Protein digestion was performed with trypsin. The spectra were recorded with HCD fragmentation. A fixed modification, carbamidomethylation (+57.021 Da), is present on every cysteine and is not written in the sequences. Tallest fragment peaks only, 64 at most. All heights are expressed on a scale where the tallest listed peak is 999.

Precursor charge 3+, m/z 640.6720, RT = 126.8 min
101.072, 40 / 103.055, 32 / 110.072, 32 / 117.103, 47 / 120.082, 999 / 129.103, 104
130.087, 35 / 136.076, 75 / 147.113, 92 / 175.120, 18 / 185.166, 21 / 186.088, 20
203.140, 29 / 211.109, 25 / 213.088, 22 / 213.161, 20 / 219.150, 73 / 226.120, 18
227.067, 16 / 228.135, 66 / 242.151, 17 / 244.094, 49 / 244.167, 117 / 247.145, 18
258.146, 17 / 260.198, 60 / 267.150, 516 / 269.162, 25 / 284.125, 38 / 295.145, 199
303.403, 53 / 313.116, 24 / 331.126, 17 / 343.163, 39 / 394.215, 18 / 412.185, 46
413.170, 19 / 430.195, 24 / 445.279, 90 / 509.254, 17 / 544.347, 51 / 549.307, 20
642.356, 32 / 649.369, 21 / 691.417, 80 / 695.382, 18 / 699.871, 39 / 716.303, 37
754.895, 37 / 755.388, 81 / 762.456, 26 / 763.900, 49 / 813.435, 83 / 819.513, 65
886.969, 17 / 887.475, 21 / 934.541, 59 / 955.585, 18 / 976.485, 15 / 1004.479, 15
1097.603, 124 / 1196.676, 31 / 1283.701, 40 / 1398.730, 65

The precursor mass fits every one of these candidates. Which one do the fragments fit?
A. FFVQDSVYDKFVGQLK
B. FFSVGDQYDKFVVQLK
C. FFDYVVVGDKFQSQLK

The answer is FFVQDSVYDKFVGQLK, option A. Matched b and y ions by option: 19 for A, 6 for B and 5 for C.

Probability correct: 0.99
Explained peaks: 101.07 immonium Q; 120.08 immonium F; 129.10 y1-H2O; 130.09 y1-NH3; 136.08 immonium Y; 147.11 y1; 186.09 internal GQ; 219.15 internal FV-CO; 228.14 internal VQ; 242.15 internal QL; 244.09 internal QD; 247.15 internal FV; 260.20 y2; 267.15 a2; 295.15 b2; 313.12 internal QDS-H2O; 331.13 internal QDS; 343.16 internal VQD; 394.22 b3; 430.20 internal VQDS; 445.28 y4; 544.35 y5; 549.31 y9++; 642.36 y11++; 691.42 y6; 699.87 y12++; 754.90 y13-H2O++; 755.39 y13-NH3++; 763.90 y13++; 813.44 y14++; 819.51 y7; 886.97 y15++; 887.48 y15++ isotope; 934.54 y8; 1097.60 y9; 1196.68 y10; 1283.70 y11; 1398.73 y12